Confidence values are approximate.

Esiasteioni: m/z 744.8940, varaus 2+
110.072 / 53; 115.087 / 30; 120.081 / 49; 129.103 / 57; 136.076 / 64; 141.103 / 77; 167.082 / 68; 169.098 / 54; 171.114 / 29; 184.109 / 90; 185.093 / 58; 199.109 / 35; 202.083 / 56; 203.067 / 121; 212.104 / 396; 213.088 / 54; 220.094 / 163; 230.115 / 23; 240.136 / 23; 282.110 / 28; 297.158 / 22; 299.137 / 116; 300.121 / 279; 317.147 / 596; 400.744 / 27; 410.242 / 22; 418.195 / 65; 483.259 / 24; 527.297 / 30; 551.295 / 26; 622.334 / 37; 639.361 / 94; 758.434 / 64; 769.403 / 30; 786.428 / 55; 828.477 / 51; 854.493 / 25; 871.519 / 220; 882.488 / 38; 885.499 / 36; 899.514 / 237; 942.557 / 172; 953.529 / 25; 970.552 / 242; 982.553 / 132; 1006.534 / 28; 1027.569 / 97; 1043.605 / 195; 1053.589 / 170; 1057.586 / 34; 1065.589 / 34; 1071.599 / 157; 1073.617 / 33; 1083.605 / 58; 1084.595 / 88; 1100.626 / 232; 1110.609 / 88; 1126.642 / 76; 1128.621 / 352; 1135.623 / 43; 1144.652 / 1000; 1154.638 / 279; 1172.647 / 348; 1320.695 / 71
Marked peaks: 220.094 y2 +NS, 317.147 y3 +P, 418.195 y4 +T, 1006.534 y9, 1320.695 y12 +SNL, 169.098 b2 +AP, 483.259 b5 +SNL, 639.361 b6 +R, 786.428 b7 +F, 899.514 b8 +L, 970.552 b9 +A, 1071.599 b10 +T, 1172.647 b11 +T, 202.083 y2-H2O, 203.067 y2-NH3, 299.137 y3-H2O, 300.121 y3-NH3, 622.334 b6-NH3, 769.403 b7-NH3, 882.488 b8-NH3, 953.529 b9-NH3, 1053.589 b10-H2O, 527.297 b10-H2O^2, 1154.638 b11-H2O, 141.103 a2, 758.434 a7, 871.519 a8, 942.557 a9, 1043.605 a10, 1144.652 a11, 167.082 int PS-H2O, 171.114 int TP-CO, 184.109 int PN-CO, 185.093 int PS, 199.109 int TP, 212.104 int PN, 120.081 immonium F
Suggested sequence: APSNLRFLATTPNS
Estimated confidence: 99%
Molecular formula: C65H105N19O21; Theoretical neutral mass: 1487.7732 Da; Precursor mass error: +0.1 ppm; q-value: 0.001; Taxon: Homo sapiens; Observed mass: 1487.773 Da; Stretches of unproven order: A1-P2, S3-L5, N13-S14

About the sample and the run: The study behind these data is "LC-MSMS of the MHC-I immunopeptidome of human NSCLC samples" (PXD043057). Sample from Homo sapiens. Conditions of this sample: material: lung tumor tissue; clinical group: non-small cell lung carcinoma; extract: MHC class I immunoprecipitation (W6/32), eluted peptides. The analysis was done without digesting the sample with a protease. MS instrument: orbitrap.